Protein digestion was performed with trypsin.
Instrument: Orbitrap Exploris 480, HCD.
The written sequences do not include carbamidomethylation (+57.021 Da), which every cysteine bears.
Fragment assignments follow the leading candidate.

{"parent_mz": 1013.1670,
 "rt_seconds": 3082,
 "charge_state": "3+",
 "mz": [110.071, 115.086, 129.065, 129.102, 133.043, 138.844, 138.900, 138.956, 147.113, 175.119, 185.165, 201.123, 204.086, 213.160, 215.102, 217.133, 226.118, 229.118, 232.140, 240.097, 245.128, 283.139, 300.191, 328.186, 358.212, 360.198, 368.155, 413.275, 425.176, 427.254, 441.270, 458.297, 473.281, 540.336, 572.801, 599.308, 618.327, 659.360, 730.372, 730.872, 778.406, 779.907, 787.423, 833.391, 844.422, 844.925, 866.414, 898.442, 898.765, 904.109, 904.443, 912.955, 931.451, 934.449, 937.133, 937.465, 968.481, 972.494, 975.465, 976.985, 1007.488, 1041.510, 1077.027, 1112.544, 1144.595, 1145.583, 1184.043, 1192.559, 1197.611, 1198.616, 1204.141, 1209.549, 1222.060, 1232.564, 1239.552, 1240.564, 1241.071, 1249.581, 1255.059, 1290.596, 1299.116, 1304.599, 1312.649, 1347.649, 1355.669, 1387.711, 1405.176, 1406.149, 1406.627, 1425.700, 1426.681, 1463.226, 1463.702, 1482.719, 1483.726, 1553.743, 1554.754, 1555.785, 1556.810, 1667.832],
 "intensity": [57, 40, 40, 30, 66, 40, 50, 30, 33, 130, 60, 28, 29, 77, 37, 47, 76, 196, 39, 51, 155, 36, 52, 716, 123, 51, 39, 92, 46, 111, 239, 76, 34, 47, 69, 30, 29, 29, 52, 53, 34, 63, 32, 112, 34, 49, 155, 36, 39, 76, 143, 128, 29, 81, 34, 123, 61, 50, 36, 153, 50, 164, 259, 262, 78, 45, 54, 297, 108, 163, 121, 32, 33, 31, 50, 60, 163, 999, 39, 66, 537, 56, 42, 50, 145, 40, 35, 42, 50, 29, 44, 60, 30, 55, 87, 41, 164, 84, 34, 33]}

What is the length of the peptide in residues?
It contains 26 residues.

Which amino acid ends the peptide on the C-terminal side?
Arginine (R)

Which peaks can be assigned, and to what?
175.119 y1, 1144.595 y9, 572.801 y9^2+, 730.372 y12^2+, 779.907 y13^2+, 844.422 y14^2+, 912.955 y15^2+, 976.985 y16^2+, 1041.510 y17^2+, 1077.027 y18^2+, 1112.544 y19^2+, 1192.559 y20^2+, 1249.581 y21^2+, 1299.116 y22^2+, 1355.669 y23^2+, 904.109 y23^3+, 937.133 y24^3+, 229.118 b2, 328.186 b3, 441.270 b4, 540.336 b5, 833.391 b15^2+, 904.443 y15-NH3^2+, 968.481 y16-NH3^2+, 1184.043 y20-NH3^2+, 1241.071 y21-NH3^2+, 1290.596 y22-NH3^2+, 201.123 a2, 300.191 a3, 413.275 a4, 1007.488 prec-NH3^3+, 185.165 int VL-CO, 213.160 int VL, 215.102 int DV, 427.254 int DVLV, 110.071 imm(H), 133.043 imm(C(cam)), 730.872 y12^2+ 13C, 844.925 y14^2+ 13C

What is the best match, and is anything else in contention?
IDVLVNCAAEQHEVSIDEIEEARLER (firm, 99%)